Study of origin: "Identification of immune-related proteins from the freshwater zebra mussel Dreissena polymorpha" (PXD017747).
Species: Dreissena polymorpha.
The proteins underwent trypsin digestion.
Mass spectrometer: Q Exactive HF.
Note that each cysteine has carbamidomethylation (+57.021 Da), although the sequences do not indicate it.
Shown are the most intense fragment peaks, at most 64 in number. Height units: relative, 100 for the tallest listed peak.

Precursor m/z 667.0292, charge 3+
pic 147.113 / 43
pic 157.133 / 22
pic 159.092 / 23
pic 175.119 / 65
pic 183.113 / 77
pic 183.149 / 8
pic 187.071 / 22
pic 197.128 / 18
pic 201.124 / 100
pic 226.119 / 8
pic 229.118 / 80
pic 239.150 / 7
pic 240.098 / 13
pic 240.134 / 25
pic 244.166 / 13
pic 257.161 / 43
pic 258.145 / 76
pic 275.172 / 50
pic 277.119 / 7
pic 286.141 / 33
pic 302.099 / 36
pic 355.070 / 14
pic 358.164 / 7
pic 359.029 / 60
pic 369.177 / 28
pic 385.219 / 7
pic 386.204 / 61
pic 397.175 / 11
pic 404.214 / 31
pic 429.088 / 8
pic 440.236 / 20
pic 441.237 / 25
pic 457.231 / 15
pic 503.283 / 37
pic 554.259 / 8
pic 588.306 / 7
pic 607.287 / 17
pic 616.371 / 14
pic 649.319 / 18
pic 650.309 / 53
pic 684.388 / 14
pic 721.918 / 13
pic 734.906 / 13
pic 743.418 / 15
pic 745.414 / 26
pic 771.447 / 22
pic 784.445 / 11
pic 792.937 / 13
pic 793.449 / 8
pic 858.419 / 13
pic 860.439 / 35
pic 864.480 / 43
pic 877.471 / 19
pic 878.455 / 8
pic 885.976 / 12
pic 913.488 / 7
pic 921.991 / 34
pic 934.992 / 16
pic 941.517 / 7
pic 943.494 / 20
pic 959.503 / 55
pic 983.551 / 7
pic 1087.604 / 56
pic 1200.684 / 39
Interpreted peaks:
- 201.12: a2
- 229.12: b2
- 258.15: a3
- 386.20: y3-H2O
- 1087.60: y9
- 959.50: y8
- 275.17: y2
- 147.11: y1
- 257.16: y2-H2O
- 1200.68: y10
- 503.28: y4
- 302.10: internal DGE
- 860.44: y7
- 286.14: b3
- 404.21: y3
- 745.41: y6
- 187.07: internal GE
- 943.49: y16^2
- 877.47: y15-NH3^2
- 934.99: y16-NH3^2
- 457.23: internal VDEL
- 743.42: y12^2
- 616.37: y5
- 734.91: y12-NH3^2
- 885.98: y15^2
- 784.45: y13-NH3^2
- 397.18: b4-H2O
- 358.16: internal DEL
- 385.22: internal VNK[Carbamyl]
Peptide call: LDGEVNK[Carbamyl]LKVDELVEQK
Chance of being right: 80%
Other candidates: none close